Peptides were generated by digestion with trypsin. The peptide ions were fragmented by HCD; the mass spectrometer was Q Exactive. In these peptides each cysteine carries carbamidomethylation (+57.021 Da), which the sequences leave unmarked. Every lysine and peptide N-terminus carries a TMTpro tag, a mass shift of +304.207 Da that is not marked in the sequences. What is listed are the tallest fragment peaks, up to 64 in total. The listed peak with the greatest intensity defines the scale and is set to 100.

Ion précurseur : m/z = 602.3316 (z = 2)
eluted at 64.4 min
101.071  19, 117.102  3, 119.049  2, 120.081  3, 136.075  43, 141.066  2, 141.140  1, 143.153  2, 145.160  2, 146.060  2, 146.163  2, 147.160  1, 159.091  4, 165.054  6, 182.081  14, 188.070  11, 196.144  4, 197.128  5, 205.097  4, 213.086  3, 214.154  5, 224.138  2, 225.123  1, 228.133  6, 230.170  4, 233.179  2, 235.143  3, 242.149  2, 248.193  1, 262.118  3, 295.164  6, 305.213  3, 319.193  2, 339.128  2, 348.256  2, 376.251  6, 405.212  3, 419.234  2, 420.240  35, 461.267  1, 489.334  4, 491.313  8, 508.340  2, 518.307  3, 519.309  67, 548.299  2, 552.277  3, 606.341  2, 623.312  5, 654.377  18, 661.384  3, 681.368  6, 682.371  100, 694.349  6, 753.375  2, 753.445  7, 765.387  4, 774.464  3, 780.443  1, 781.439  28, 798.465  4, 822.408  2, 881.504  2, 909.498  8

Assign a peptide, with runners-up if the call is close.
DVYVQLY
Confidence: 98%

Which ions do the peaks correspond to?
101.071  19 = Imm-Q, 117.102  3 = n/a, 119.049  2 = n/a, 120.081  3 = n/a, 136.075  43 = Imm-Y, 141.066  2 = n/a, 141.140  1 = n/a, 143.153  2 = n/a, 145.160  2 = n/a, 146.060  2 = n/a, 146.163  2 = n/a, 147.160  1 = n/a, 159.091  4 = n/a, 165.054  6 = n/a, 182.081  14 = y1, 188.070  11 = n/a, 196.144  4 = n/a, 197.128  5 = n/a, 205.097  4 = n/a, 213.086  3 = n/a, 214.154  5 = internal QL-CO, 224.138  2 = n/a, 225.123  1 = n/a, 228.133  6 = internal VQ, 230.170  4 = n/a, 233.179  2 = n/a, 235.143  3 = n/a, 242.149  2 = internal QL, 248.193  1 = n/a, 262.118  3 = n/a, 295.164  6 = y2, 305.213  3 = cleaved tag, 319.193  2 = n/a, 339.128  2 = n/a, 348.256  2 = n/a, 376.251  6 = n/a, 405.212  3 = y3-H2O, 419.234  2 = n/a, 420.240  35 = b1, 461.267  1 = n/a, 489.334  4 = n/a, 491.313  8 = a2, 508.340  2 = n/a, 518.307  3 = n/a, 519.309  67 = b2, 548.299  2 = n/a, 552.277  3 = n/a, 606.341  2 = n/a, 623.312  5 = n/a, 654.377  18 = a3, 661.384  3 = n/a, 681.368  6 = n/a, 682.371  100 = b3, 694.349  6 = n/a, 753.375  2 = n/a, 753.445  7 = a4, 765.387  4 = n/a, 774.464  3 = n/a, 780.443  1 = n/a, 781.439  28 = b4, 798.465  4 = n/a, 822.408  2 = n/a, 881.504  2 = a5, 909.498  8 = b5

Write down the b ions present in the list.
b1, b2, b3, b4 and b5.

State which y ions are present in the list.
y1 and y2.